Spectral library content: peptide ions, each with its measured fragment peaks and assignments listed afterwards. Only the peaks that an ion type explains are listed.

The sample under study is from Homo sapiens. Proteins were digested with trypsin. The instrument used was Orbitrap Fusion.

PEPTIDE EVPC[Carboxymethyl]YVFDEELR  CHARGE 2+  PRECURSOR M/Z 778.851
120.081;293 = imm F
136.076;266 = imm Y
175.119;229 = y1
201.124;520 = a2
231.081;350 = int(PC[Carboxymethyl]-28)
259.075;510 = int(PC[Carboxymethyl])
288.205;172 = y2
422.141;350 = int(PC[Carboxymethyl]Y)
546.287;219 = y4
661.324;252 = y5
664.799;381 = y10(2+)
665.303;416 = y10(2+) isotope
808.388;1000 = y6
907.457;567 = y7
1070.528;546 = y8
1231.521;309 = y9
1328.588;320 = y10
Estimated confidence: almost certain, 99%

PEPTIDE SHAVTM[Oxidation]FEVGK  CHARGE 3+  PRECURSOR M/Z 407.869
110.071;217 = imm H
120.081;756 = imm F
129.102;1000 = y1-18
130.086;415 = y1-17
147.113;847 = y1
186.124;180 = y2-18
187.108;364 = y2-17
201.124;159 = int(VT)
204.135;694 = y2
225.099;687 = b2
277.119;195 = int(FE)
296.137;530 = b3
303.204;561 = y3
395.207;239 = b4
414.232;174 = y4-18
432.248;222 = y4
478.245;687 = b5-18
496.256;171 = b5
579.318;309 = y5
Estimated confidence: almost certain, 99%

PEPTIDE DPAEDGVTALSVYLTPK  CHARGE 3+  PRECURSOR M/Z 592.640
129.103;214 = y1-18
136.076;452 = imm Y
147.114;264 = y1
244.166;831 = y2
345.216;434 = y3
413.172;255 = b4
585.223;356 = b6
621.365;760 = y5
684.283;259 = b7
720.438;354 = y6
767.323;473 = b8-18
807.466;1000 = y7
856.377;303 = b9
Estimated confidence: almost certain, 99%

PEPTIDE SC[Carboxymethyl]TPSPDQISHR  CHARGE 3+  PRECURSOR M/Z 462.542
110.071;551 = imm H
157.097;424 = int(PS-28)
173.129;306 = int(IS-28)
175.119;758 = y1
185.093;401 = int(PS)
201.124;194 = int(IS)
221.060;1000 = a2
249.055;366 = b2
399.212;771 = y3
426.722;908 = y7(2+)
470.236;344 = y8(2+)
512.297;295 = y4
518.767;280 = y9(2+)
640.356;475 = y5
755.385;336 = y6
852.440;816 = y7
939.472;371 = y8
Estimated confidence: almost certain, 99%

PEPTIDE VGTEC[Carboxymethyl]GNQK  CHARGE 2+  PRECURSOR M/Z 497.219
129.103;645 = a2
147.113;272 = y1
157.097;342 = b2
203.104;207 = int(TE-28)
230.151;223 = a3
231.099;181 = int(TE)
258.147;360 = b3
410.170;212 = y7-18(2+)
438.681;478 = y8-18(2+)
446.237;269 = y4
607.254;1000 = y5
719.277;214 = b7
736.299;499 = y6
837.353;461 = y7
876.354;381 = y8-18
894.365;999 = y8
Estimated confidence: almost certain, 99%